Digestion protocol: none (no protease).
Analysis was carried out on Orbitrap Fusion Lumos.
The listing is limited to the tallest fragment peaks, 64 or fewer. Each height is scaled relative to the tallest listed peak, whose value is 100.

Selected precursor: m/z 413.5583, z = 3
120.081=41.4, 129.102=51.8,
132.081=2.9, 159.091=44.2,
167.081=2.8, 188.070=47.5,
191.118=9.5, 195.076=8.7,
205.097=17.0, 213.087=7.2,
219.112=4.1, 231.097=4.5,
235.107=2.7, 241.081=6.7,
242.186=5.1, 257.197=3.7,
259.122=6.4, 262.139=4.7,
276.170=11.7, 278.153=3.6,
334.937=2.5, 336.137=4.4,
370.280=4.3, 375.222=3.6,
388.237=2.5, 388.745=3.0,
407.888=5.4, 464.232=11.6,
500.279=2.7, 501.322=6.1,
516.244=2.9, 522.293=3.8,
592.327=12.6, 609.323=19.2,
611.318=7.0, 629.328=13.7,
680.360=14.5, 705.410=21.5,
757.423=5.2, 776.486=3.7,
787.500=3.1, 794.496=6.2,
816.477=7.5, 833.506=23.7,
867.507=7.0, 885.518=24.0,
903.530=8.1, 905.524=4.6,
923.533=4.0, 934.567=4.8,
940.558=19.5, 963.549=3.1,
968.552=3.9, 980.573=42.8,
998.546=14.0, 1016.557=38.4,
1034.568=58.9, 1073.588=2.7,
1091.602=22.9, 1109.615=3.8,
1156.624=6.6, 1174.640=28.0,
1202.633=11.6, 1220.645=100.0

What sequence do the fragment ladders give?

With m/z 413.5583 and charge 3+, the precursor has a neutral mass of 1237.653 Da.

y series, C-terminal end first, starting from the mass of water plus a proton (19.018):
y1 205.097: +186.079 = W
y2 336.137: +131.040 = M
y3 464.232: +128.095 = K
y4 592.327: +128.095 = K
y5 705.410: +113.083 = L/I
y6 833.506: +128.096 = K
y7 980.573: +147.067 = F
y8 1109.615: +129.042 = E
MH+ minus the last y ion: 129.05 = E

Start at 1.007 (a proton) and follow the b series from the N-terminus:
b? 903.530: +902.523 = residues left unassigned
b? 1034.568: +131.038 = M
Beyond the last b ion, up to the whole peptide (MH+, less water): 186.08 = W

We match the spectrum to EEFKLKKMW, calculated mass 1237.653 Da. The steps do not tell L from I, so the letters chosen there are not shown by the ladders.

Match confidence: 99%
Interpreted peaks:
y1	205.097
y2	336.137
y3	464.232
y4	592.327
y5	705.410
y6	833.506
y7	980.573
y8	1109.615
b7	903.530
b8	1034.568
y6-NH3	816.477
y7-NH3	963.549
y8-H2O	1091.602
b2-H2O	241.081
b4-H2O	516.244
b5-H2O	629.328
b6-H2O	757.423
b7-H2O	885.518
b8-H2O	1016.557
a2	231.097
internal KL	242.186
internal KK	257.197
internal FK	276.170
internal KLK	370.280
internal KKM	388.237
internal LKKM	501.322
imm. F	120.081
imm. W	159.091